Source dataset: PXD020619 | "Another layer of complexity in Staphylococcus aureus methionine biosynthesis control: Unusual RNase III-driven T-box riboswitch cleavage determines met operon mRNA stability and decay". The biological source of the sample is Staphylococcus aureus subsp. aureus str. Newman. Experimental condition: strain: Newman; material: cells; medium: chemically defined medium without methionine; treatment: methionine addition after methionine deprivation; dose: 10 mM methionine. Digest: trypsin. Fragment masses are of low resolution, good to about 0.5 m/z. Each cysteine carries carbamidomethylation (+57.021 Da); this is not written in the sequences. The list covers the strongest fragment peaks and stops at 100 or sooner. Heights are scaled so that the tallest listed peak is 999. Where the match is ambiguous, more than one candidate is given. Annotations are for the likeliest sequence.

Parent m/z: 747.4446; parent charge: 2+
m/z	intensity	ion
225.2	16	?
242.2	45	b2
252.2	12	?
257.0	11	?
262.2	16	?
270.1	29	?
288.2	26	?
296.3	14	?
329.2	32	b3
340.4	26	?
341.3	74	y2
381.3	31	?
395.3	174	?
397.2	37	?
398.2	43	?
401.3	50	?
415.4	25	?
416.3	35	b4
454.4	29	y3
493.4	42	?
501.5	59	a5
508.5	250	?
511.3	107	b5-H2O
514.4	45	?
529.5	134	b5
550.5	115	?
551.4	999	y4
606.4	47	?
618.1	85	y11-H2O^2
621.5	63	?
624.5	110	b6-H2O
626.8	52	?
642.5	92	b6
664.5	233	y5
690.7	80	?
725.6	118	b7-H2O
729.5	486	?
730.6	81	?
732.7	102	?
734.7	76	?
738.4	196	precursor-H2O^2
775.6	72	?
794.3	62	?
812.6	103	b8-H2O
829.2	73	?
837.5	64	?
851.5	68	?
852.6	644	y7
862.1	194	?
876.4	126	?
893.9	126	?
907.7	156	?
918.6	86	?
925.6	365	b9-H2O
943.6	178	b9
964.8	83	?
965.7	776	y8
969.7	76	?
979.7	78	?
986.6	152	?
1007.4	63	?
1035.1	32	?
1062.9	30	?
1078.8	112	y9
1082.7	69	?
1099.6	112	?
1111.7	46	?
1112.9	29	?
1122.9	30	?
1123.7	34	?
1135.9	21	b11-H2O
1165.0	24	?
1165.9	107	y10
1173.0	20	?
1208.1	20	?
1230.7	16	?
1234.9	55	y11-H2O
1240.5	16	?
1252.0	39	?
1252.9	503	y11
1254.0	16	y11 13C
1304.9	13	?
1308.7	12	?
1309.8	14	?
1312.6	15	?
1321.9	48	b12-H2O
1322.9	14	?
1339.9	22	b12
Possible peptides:
1. IQSSILTSIPLWK[+8.0142] (almost certain, 99%)
Modifications: a heavy SILAC label on K13 | Molecular formula: C64[13C]6H116N14[15N]2O19 | Calculated mass: 1492.8745 Da | Precursor mass error: +0.1 ppm | Bond coverage: 10 of 12 | Protein's organism: Staphylococcus aureus | Residues whose order the peaks leave open: I1-Q2, T7-S8